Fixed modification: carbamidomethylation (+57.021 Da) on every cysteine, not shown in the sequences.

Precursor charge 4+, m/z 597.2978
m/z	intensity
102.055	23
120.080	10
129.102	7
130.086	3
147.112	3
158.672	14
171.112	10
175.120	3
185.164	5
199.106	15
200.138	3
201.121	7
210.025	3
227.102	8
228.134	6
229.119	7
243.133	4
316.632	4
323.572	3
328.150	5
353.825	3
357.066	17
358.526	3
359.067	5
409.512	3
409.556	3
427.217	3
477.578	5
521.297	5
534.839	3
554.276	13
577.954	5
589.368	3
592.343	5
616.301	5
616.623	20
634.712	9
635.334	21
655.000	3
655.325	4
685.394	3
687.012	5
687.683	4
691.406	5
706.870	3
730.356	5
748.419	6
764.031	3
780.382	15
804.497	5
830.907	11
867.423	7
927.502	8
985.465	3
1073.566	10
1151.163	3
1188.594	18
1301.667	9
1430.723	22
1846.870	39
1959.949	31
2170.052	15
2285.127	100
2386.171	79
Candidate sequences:
  TPEVIDATEEIDKDLEEAGRR (prob. 99%)
Mods: none
Molecular formula: C99H164N28O40
Calculated mass: 2385.1660 Da
Cleavages seen: 14 of 20
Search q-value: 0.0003
Protein match: Transcription factor TFIIIB component B'' homolog (BDP1, A6H8Y1)
Position in protein: 915-935
Protein's organism: Homo sapiens
Precursor neutral mass: 2385.162 Da
Order not fixed by the main ion series: K13-A18, G19-R20
Fragment assignments:
102.055	23	E immonium
120.080	10	unassigned
129.102	7	unassigned
130.086	3	y3+++
147.112	3	unassigned
158.672	14	unassigned
171.112	10	a2
175.120	3	y1
185.164	5	unassigned
199.106	15	b2
200.138	3	unassigned
201.121	7	internal EV-CO
210.025	3	unassigned
227.102	8	internal PE
228.134	6	unassigned
229.119	7	internal EV
243.133	4	internal EI
316.632	4	unassigned
323.572	3	unassigned
328.150	5	b3
353.825	3	unassigned
357.066	17	unassigned
358.526	3	y9+++
359.067	5	unassigned
409.512	3	unassigned
409.556	3	unassigned
427.217	3	b4
477.578	5	y12+++
521.297	5	unassigned
534.839	3	unassigned
554.276	13	y14+++
577.954	5	y15+++
589.368	3	unassigned
592.343	5	unassigned
616.301	5	y16+++
616.623	20	unassigned
634.712	9	unassigned
635.334	21	unassigned
655.000	3	unassigned
655.325	4	b6
685.394	3	unassigned
687.012	5	y18+++
687.683	4	unassigned
691.406	5	unassigned
706.870	3	y12-H2O++
730.356	5	unassigned
748.419	6	unassigned
764.031	3	unassigned
780.382	15	y13++
804.497	5	unassigned
830.907	11	y14++
867.423	7	unassigned
927.502	8	unassigned
985.465	3	unassigned
1073.566	10	y9
1151.163	3	unassigned
1188.594	18	y10
1301.667	9	y11
1430.723	22	y12
1846.870	39	y16
1959.949	31	y17
2170.052	15	y19-H2O
2285.127	100	y20
2386.171	79	precursor

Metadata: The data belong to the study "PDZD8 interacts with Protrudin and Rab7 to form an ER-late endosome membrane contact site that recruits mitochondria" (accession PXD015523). Species: Homo sapiens. Experimental condition: strain: HCT116; material: cells; treatment: DSP crosslinking; extract: immunoprecipitation, on-bead tryptic digest. Digestion protease: trypsin. Acquired on Q Exactive Plus. Fragments with a clear isotope pattern were recalculated as singly charged ions.